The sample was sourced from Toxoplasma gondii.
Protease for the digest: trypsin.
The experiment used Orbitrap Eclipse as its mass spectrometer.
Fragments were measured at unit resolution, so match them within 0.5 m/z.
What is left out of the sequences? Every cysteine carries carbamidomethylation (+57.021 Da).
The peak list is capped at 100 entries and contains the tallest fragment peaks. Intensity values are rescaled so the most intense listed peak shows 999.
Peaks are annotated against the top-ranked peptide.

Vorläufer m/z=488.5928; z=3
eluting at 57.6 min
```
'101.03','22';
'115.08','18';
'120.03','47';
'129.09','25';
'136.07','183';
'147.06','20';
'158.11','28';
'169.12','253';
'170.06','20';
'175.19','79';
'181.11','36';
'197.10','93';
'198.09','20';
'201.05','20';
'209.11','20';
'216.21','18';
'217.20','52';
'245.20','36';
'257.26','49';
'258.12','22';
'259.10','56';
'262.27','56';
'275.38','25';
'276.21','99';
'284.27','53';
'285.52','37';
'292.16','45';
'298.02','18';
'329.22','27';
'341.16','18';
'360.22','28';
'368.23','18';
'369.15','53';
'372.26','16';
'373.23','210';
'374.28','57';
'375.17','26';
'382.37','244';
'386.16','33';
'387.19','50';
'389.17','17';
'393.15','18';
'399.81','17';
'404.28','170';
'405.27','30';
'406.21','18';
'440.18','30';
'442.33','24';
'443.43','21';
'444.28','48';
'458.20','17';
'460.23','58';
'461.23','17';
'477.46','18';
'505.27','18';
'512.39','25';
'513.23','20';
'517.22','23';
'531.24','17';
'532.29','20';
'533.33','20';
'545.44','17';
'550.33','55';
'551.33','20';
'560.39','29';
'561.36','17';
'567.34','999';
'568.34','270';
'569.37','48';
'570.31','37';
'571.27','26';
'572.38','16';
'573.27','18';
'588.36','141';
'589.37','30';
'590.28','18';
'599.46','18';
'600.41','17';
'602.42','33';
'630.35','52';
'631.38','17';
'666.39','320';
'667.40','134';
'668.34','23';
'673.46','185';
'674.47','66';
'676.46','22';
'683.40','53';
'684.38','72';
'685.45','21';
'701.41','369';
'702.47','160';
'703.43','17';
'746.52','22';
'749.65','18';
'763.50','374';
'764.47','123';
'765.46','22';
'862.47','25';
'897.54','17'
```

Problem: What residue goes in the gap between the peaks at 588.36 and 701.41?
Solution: Here the gap is 113.05, a match for leucine or isoleucine (L/I) with its residue mass of 113.08.

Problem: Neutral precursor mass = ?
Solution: A neutral mass of 1462.757 Da follows from (m/z − 1.00728) × 3.

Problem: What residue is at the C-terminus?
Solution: Residue: arginine (R).

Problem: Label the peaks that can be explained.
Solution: y1 (175.19); y2 (276.21); y3 (404.28); y4 (567.34); y5 (666.39); y6 (763.50); y6++ (382.37); b2 (169.12); b4 (444.28); b6 (588.36); b7 (701.41); b9 (897.54); y1-NH3 (158.11); y4-NH3 (550.33); y6-H2O++ (373.23); b7-H2O (683.40); a7 (673.46); immonium F (120.03); immonium Y (136.07); y3 iso1 (405.27); y4-NH3 iso1 (551.33); y4 iso1 (568.34); b6 iso1 (589.37); y5 iso1 (667.40); b7 iso1 (702.47); y6 iso1 (764.47)

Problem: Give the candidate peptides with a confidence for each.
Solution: APFQSGLPVYQTR
How sure: confident
Alternative assignments: -

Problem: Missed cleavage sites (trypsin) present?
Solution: Zero.